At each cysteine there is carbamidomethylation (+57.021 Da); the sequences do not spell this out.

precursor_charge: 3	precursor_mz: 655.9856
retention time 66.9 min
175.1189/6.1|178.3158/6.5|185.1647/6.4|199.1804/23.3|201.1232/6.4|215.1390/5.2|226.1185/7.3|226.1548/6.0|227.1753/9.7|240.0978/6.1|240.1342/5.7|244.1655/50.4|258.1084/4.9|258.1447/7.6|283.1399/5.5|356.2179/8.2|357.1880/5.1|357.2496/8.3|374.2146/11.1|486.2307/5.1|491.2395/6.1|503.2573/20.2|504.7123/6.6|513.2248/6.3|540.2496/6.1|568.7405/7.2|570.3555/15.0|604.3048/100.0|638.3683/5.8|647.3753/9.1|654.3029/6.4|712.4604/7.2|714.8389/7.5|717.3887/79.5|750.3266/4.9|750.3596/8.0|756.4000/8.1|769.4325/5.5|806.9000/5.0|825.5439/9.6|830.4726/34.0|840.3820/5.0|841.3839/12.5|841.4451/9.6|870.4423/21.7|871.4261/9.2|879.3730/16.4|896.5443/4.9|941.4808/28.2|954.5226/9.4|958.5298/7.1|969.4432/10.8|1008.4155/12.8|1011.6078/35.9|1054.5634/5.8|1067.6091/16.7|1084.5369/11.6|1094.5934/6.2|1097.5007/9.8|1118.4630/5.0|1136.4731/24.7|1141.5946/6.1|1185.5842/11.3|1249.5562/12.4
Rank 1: LDKDDYEEQLITEQAR
Match confidence: 99%
Mods: none
Elemental formula: C83H132N22O33
Calculated monoisotopic mass: 1964.9327 Da
Error: +1.1 ppm
Share of listed intensity explained: 49%
Backbone bonds with an ion: 9 of 15
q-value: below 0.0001
Neutral mass: 1964.935 Da
Order taken from the database: L1-Y6, Q14-A15
Peak labels: y1 = 175.1189, internal-LI-CO = 199.1804, a2 = 201.1232, internal-IT = 215.1390, internal-LI = 227.1753, internal-EQ-H2O = 240.0978, internal-EQ = 258.1084, y3-NH3 = 357.1880, y3 = 374.2146, y4-NH3 = 486.2307, y4 = 503.2573, b8++ = 504.7123, b9++ = 568.7405, y5 = 604.3048, y6 = 717.3887, b6 = 750.3266, y7 = 830.4726, b7 = 879.3730, y8 = 958.5298, b8 = 1008.4155, b9-H2O = 1118.4630, b9 = 1136.4731, b10 = 1249.5562

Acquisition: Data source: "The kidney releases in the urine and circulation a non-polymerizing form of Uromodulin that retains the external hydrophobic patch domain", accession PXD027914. Sample details: organism: Homo sapiens; method: Orbitrap Fusion Lumos, trypsin digest, EThcD. Protein cleavage by trypsin. Fragmentation used: HCD.